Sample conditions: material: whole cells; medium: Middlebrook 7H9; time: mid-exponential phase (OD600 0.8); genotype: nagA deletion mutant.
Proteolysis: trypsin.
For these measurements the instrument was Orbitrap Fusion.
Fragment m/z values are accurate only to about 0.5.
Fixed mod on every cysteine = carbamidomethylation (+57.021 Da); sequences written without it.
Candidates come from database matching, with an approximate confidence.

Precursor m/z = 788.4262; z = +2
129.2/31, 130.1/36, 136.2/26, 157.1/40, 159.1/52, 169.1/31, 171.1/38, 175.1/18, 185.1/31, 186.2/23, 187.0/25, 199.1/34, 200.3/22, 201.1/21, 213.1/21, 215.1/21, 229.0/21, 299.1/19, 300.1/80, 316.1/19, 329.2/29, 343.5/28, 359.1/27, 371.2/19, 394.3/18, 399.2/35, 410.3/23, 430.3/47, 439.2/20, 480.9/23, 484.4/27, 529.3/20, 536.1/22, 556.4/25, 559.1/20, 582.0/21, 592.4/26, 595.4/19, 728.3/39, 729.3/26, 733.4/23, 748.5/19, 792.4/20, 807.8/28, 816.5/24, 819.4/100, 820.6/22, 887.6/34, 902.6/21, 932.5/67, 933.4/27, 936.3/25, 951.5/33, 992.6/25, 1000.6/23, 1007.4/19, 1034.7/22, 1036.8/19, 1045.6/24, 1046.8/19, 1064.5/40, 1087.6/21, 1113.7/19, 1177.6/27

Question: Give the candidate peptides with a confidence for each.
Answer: ADLVLLAM(+15.99)GFVGPEK (confidence 0.99)

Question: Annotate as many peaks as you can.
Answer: 129.2: y_1-H2O; 130.1: y_1-NH3; 159.1: a_2; 169.1: b_2-H2O; 187.0: b_2; 300.1: b_3; 371.2: a_4; 399.2: b_4; 430.3: y_4; 484.4: a_5; 529.3: y_5; 733.4: y_7; 951.5: y_9; 1064.5: y_10; 1177.6: y_11

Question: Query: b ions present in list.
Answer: b2, b3 and b4.

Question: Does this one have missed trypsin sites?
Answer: No site was missed.

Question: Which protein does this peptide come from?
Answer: Glutamate synthase, small subunit (MSMEG_6458, A0R683), residues 395 to 409.